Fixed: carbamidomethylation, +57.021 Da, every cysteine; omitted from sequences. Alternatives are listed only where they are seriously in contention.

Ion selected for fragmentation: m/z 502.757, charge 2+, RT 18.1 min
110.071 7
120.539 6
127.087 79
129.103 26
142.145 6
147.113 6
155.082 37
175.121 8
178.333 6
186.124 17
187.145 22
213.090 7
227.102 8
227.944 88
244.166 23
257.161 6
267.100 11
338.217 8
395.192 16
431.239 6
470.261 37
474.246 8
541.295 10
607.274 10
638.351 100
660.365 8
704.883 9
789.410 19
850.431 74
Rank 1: GPPDPAPEPK, 99%
Calculated mass: 1003.4975 Da
Matched intensity: 65%
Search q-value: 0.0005
Protein: Thymidine phosphorylase (Tymp, A0AAX6QTG5)
Position in protein: 73-82
Organism: Heterocephalus glaber
Observed mass: 1003.499 Da
Explained peaks:
y1 +K	147.113
y2 +P	244.166
y4 +PE	470.261
y5 +A	541.295
y6 +P	638.351
y8 +PD	850.431
y9++ +P	474.246
b2 +GP	155.082
y1-H2O	129.103
a2	127.087
PE internal	227.102
PAPE internal	395.192
PDPAPE internal	607.274

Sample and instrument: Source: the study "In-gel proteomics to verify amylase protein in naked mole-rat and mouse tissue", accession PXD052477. Species in the dataset: Mus musculus and Heterocephalus glaber. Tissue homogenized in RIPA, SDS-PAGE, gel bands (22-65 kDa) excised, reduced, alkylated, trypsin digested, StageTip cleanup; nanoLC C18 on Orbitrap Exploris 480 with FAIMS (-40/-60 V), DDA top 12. Recorded for this sample: extract: in-gel tryptic digest. Proteolysis was carried out with trypsin. Instrument: Orbitrap Exploris 480, HCD.